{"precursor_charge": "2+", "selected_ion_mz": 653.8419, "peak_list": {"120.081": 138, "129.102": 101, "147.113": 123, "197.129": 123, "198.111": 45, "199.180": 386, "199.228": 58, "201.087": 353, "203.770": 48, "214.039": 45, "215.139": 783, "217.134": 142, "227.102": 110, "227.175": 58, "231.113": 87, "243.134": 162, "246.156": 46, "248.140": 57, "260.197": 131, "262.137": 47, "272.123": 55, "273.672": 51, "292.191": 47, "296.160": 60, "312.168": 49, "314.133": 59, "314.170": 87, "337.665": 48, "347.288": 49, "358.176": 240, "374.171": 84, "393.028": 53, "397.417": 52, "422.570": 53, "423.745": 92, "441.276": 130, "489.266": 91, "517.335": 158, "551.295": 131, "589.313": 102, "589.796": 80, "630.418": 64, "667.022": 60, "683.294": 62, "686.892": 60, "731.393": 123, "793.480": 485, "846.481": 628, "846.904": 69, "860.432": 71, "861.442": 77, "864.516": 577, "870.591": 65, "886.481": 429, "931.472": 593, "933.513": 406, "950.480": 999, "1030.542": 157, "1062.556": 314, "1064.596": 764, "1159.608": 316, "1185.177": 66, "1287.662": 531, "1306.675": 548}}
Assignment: FPESPVVSFAAR
Confidence: very strong, 99%
Mods: none | Chemical formula: C61H91N15O17 | Precursor error: -1.9 ppm | Explained intensity: 23% | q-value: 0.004
Ion assignments: Imm-F at 120.081, a2 at 217.134, y2 at 246.156, b3 at 374.171, y8++ at 423.745, y5 at 551.295, y8 at 846.481, y9 at 933.513, y10 at 1062.556, y11 at 1159.608, precursor at 1306.675

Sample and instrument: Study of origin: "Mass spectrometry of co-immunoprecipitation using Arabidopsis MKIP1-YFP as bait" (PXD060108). Sample: Arabidopsis thaliana. Sample conditions: strain: Col-0; extract: anti-YFP co-immunoprecipitate. Proteolysis was carried out with trypsin. Instrument for these spectra: Q Exactive. Fragment m/z values are singly charged equivalents where a charge could be assigned, and as recorded otherwise.